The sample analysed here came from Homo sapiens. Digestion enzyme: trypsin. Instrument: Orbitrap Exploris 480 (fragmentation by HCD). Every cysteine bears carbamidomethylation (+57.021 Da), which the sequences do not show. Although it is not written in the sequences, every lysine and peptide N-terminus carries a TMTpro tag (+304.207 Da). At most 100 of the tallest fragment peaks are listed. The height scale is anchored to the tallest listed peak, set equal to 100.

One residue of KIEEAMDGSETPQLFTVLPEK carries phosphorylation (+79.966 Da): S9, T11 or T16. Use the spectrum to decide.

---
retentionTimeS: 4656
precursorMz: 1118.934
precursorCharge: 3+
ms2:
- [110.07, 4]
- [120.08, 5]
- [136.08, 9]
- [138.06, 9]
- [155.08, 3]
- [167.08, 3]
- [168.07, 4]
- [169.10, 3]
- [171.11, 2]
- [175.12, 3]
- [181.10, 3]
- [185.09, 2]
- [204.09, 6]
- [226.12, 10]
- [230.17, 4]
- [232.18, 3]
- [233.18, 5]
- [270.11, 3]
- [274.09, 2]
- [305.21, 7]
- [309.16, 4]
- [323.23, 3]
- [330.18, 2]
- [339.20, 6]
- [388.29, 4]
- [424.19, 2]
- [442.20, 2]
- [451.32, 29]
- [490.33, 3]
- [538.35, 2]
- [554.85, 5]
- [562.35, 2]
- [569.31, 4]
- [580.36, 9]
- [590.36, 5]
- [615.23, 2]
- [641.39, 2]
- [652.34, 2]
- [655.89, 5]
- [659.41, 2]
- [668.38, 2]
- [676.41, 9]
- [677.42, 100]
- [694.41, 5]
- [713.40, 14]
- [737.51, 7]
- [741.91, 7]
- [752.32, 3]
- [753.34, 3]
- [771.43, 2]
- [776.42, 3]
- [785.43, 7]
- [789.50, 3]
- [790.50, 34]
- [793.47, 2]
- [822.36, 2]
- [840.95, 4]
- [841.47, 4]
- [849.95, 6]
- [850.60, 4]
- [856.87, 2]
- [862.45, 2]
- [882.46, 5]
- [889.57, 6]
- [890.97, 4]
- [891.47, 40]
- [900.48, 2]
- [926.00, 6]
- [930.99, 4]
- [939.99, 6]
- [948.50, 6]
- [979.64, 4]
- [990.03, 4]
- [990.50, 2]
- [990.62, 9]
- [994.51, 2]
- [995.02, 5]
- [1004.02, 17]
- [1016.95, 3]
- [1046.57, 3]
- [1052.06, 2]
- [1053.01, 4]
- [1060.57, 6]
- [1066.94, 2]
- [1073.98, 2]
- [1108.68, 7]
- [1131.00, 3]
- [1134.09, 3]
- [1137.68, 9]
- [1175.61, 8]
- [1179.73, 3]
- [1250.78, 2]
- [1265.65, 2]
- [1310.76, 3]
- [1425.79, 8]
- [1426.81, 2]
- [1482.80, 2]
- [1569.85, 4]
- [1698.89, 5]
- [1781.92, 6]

b9++ at 785.43, b10++ at 849.95 and b10 at 1698.89 can be explained by T11 but not by S9. Ion(s) y6 at 990.62, b13++ at 1053.01 and y7 at 1137.68: match for T11, no match for T16. KIEEAMDGSET(ph)PQLFTVLPEK, modified at T11.

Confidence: 99%
Peak annotations: 451.32 (y1) | 580.36 (y2) | 677.42 (y3) | 790.50 (y4) | 889.57 (y5) | 990.62 (y6) | 1137.68 (y7) | 1250.78 (y8) | 737.51 (b1) | 850.60 (b2) | 979.64 (b3) | 490.33 (b3++) | 1108.68 (b4) | 554.85 (b4++) | 1179.73 (b5) | 590.36 (b5++) | 1310.76 (b6) | 655.89 (b6++) | 1425.79 (b7) | 713.40 (b7++) | 1482.80 (b8) | 741.91 (b8++) | 1569.85 (b9) | 785.43 (b9++) | 1698.89 (b10) | 849.95 (b10++) | 1053.01 (b13++) | 562.35 (y2-H2O) | 659.41 (y3-H2O) | 776.42 (b9-H2O++) | 840.95 (b10-H2O++) | 1781.92 (b11-H3PO4) | 891.47 (b11-H3PO4++) | 939.99 (b12-H3PO4++) | 1004.02 (b13-H3PO4++) | 1060.57 (b14-H3PO4++) | 1134.09 (b15-H3PO4++) | 226.12 (internal PQ) | 339.20 (internal PQL) | 120.08 (immonium F) | 305.21 (intact tag)